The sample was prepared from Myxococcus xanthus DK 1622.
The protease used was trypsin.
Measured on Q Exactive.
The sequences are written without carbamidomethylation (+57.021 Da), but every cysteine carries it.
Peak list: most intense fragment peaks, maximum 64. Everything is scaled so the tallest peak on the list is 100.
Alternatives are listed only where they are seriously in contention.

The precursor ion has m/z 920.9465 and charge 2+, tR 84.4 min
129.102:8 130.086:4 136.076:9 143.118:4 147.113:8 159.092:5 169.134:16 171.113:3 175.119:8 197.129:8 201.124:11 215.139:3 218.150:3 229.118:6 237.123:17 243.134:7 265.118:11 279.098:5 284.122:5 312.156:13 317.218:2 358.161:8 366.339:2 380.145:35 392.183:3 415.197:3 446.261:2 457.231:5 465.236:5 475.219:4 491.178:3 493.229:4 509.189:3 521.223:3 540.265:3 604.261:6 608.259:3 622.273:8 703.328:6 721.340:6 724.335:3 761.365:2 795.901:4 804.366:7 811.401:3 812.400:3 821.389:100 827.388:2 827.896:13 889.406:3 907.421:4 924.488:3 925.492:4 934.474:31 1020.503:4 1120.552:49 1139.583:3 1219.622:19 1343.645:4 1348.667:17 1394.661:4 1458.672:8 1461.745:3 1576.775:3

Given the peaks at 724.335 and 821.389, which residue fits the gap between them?
Measured gap 97.054 versus residue mass 97.053: a match to proline (P).

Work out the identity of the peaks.
  175.12 y1
  724.34 y6
  821.39 y7
  934.47 y8
  1120.55 y9
  1219.62 y10
  1348.67 y11
  1461.75 y12
  1576.78 y13
  265.12 b2
  380.15 b3
  493.23 b4
  622.27 b5
  721.34 b6
  907.42 b7
  1020.50 b8
  804.37 y7-NH3
  475.22 b4-H2O
  604.26 b5-H2O
  703.33 b6-H2O
  889.41 b7-H2O
  237.12 a2
  465.24 a4
  201.12 int. DI-CO
  215.14 int. IE-CO
  229.12 int. DI
  243.13 int. IE
  279.10 int. YD
  358.16 int. DIE
  392.18 int. YDI
  415.20 int. EVW
  457.23 int. DIEV
  521.22 int. YDIE
  136.08 immonium Y
  159.09 immonium W

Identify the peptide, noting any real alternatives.
TYDIEVWLPGQNSYR (confidence 0.99)